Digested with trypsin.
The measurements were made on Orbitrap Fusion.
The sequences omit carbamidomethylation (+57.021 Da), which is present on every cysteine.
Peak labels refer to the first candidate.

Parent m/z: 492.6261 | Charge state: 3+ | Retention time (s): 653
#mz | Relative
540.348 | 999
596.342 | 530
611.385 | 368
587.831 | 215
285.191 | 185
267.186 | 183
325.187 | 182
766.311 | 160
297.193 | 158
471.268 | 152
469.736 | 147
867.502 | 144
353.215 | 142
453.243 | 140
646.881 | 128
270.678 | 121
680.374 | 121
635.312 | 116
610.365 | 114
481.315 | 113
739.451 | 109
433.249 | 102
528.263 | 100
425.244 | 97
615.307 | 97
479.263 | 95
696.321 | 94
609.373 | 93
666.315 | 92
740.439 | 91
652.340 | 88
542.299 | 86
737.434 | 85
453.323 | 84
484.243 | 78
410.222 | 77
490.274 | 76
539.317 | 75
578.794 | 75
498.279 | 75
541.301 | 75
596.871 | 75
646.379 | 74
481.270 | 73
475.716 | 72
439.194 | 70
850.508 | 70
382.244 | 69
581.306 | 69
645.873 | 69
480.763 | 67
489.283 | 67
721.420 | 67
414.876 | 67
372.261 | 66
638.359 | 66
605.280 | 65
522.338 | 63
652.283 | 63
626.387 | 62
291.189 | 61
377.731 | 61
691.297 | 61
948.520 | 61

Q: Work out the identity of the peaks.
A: y3 = 372.261, y5 = 540.348, y5^2 = 270.678, y6 = 611.385, y7 = 739.451, y8 = 867.502, y9^2 = 498.279, y11^2 = 596.342, y12^2 = 645.873, b3 = 285.191, b4 = 382.244, b5 = 481.315, b6 = 609.373, b7 = 737.434, b8^2 = 433.249, y11-NH3^2 = 587.831, b3-H2O = 267.186, PAK internal = 297.193, PVQ internal = 325.187, PVQQ internal = 453.243, PVQQQ internal = 581.306, PVQQQA internal = 652.340, y12^2 M+1 = 646.379

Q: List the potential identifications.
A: GKVPVQQQAPAKPK [confident, 99%]

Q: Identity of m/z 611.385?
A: m/z 611.385: y6, the last 6 residues (APAKPK), charge 1+.

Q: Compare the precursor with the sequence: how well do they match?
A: Calc. m/z 492.6279, error -3.7 ppm.

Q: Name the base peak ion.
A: m/z 540.348 is due to y5, that is, the last 5 residues (PAKPK), charge 1+.